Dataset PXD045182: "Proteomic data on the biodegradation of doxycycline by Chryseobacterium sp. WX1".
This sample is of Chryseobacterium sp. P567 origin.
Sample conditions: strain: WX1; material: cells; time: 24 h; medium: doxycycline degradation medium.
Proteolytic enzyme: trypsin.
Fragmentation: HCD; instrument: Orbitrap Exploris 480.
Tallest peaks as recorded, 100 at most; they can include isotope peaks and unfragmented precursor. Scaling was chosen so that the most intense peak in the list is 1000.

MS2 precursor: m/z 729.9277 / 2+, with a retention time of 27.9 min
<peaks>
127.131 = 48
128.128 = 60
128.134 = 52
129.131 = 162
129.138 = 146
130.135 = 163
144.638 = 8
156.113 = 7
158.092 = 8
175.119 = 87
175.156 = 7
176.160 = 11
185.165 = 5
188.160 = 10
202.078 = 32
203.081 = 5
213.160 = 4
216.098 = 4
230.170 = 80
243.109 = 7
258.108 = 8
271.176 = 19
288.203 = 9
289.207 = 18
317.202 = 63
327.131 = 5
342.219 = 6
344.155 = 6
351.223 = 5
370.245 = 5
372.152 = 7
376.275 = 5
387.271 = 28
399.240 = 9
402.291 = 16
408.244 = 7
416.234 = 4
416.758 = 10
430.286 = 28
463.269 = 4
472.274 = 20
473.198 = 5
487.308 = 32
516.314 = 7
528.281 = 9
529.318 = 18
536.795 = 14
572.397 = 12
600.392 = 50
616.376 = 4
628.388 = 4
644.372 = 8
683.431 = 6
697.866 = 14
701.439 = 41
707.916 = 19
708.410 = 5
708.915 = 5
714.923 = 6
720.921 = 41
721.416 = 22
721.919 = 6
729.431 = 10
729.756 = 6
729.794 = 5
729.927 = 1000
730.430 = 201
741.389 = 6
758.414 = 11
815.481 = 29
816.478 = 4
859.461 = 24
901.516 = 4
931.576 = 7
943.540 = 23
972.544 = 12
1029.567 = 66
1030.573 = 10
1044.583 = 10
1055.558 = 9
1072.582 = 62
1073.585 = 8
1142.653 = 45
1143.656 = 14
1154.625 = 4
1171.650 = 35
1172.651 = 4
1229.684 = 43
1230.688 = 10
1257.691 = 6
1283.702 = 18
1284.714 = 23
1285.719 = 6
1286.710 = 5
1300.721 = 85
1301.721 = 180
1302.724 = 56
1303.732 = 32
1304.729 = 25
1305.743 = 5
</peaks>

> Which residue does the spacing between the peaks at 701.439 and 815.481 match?
The distance between the peaks is 114.042, which fits the residue mass of asparagine (N), 114.043.

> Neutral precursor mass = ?
1457.841 Da, obtained as 2 × (m/z − 1.00728).

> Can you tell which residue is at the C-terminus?
Residue: arginine (R).

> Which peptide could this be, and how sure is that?
  (+229.16)-SLGLTNQEVIR (confident, 99%)

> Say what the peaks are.
175.119 -> y1+; 288.203 -> y2+; 387.271 -> y3+; 516.314 -> y4+; 644.372 -> y5+; 758.414 -> y6+; 859.461 -> y7+; 972.544 -> y8+; 1029.567 -> y9+; 1142.653 -> y10+; 317.202 -> b1+; 430.286 -> b2+; 487.308 -> b3+; 600.392 -> b4+; 701.439 -> b5+; 815.481 -> b6+; 943.540 -> b7+; 1072.582 -> b8+; 1171.650 -> b9+; 158.092 -> y1-NH3+; 271.176 -> y2-NH3+; 370.245 -> y3-NH3+; 741.389 -> y6-NH3+; 683.431 -> b5-H2O+; 1055.558 -> b8-NH3+; 1154.625 -> b9-NH3+; 289.207 -> a1+; 402.291 -> a2+; 572.397 -> a4+; 1044.583 -> a8+; 1143.656 -> a9+; 720.921 -> precursor-H2O++; 729.927 -> precursor++; 185.165 -> internal-VI-CO; 213.160 -> internal-VI; 216.098 -> internal-TN; 243.109 -> internal-NQ; 258.108 -> internal-QE; 344.155 -> internal-TNQ; 372.152 -> internal-NQE; 473.198 -> internal-TNQE; 230.170 -> cleaved tag; 127.131 -> reporter ion; 128.128 -> reporter ion; 128.134 -> reporter ion; 129.131 -> reporter ion; 129.138 -> reporter ion; 130.135 -> reporter ion; 730.430 -> precursor++ M+1; 816.478 -> b6+ M+1; 1030.573 -> y9+ M+1; 1073.585 -> b8+ M+1; 1172.651 -> b9+ M+1

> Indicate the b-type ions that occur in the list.
b1, b2, b3, b4, b5, b6, b7, b8 and b9.

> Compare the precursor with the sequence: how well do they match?
+0.2 ppm, based on a calculated m/z of 729.9275.